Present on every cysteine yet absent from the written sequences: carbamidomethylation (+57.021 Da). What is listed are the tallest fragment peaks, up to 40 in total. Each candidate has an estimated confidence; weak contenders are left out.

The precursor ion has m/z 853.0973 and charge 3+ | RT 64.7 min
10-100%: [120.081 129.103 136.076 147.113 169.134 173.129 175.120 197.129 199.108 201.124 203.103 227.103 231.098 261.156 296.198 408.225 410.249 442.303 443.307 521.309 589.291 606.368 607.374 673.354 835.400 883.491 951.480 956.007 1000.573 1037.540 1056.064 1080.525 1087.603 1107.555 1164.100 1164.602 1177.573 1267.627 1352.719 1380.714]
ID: TEISTPRPSSPGGLPEEDSVLFNK
Assignment confidence: 0.90
Also possible: none in contention
Mods: none | Mass error: -0.3 ppm | Matched intensity: 63% | Backbone bonds with an ion: 10 of 23 | Species: Homo sapiens | Measured neutral mass: 2556.270 Da
Labelled peaks: 120.081 is Imm-F; 129.103 is y1-H2O; 147.113 is y1; 173.129 is internal IS-CO; 199.108 is internal TP; 201.124 is internal IS; 203.103 is a2; 227.103 is internal PE; 231.098 is b2; 261.156 is y2; 408.225 is y3; 521.309 is y4; 589.291 is y10(2+); 951.480 is y8; 1080.525 is y9; 1107.555 is y21(2+); 1164.100 is y22(2+); 1164.602 is y22(2+)+i; 1177.573 is y10; 1267.627 is b13; 1352.719 is a14; 1380.714 is b14

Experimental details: Biological source: Homo sapiens. The sample: material: bladder tissue; method: LC-MS/MS, Q Exactive HF. Dissociation method: HCD.